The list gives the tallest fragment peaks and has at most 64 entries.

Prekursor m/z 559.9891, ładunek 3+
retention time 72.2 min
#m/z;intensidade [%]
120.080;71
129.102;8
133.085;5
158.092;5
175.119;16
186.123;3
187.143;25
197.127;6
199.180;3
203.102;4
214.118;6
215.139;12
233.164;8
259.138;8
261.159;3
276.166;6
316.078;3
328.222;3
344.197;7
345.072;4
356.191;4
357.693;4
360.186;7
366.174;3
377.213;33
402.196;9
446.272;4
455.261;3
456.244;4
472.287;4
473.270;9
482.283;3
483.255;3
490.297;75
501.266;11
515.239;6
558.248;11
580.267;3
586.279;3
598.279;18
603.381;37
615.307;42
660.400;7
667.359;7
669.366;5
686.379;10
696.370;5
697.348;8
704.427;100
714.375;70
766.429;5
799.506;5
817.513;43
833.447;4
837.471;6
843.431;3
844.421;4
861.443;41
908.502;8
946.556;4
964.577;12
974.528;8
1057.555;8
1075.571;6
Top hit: KGTDVNVFITILTTR
Estimated confidence: confident
Calculated monoisotopic mass: 1676.9461 Da; Mass error: -0.4 ppm; Intensity explained: 87%; Backbone bonds with an ion: 12 of 14; Measured neutral mass: 1676.945 Da; Residues whose order the peaks leave open: K1-G2, T3-D4
Fragment annotation: 120.080 Imm-F; 158.092 y1-NH3; 175.119 y1; 186.123 b2; 187.143 int. IT-CO; 197.127 int. IT-H2O; 203.102 int. TT; 214.118 int. VN; 215.139 int. IT; 233.164 int. FI-CO; 259.138 y2-NH3; 261.159 int. FI; 276.166 y2; 328.222 int. ITI; 357.693 b7^2; 360.186 y3-NH3; 377.213 y3; 402.196 b4; 472.287 y4-H2O; 473.270 y4-NH3; 483.255 b5-H2O; 490.297 y4; 501.266 b5; 598.279 b6-NH3; 603.381 y5; 615.307 b6; 686.379 a7; 696.370 b7-H2O; 697.348 b7-NH3; 704.427 y6; 714.375 b7; 766.429 y14-H2O^2; 799.506 y7-H2O; 817.513 y7; 833.447 a8; 843.431 b8-H2O; 844.421 b8-NH3; 861.443 b8; 964.577 y8; 974.528 b9; 1057.555 b10-H2O; 1075.571 b10

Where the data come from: Sample species: Canis lupus familiaris. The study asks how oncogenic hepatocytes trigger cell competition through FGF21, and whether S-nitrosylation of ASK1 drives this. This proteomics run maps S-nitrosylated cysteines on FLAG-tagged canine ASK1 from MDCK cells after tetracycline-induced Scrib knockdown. Digestion of the proteins employed trypsin. Instrument: Q Exactive.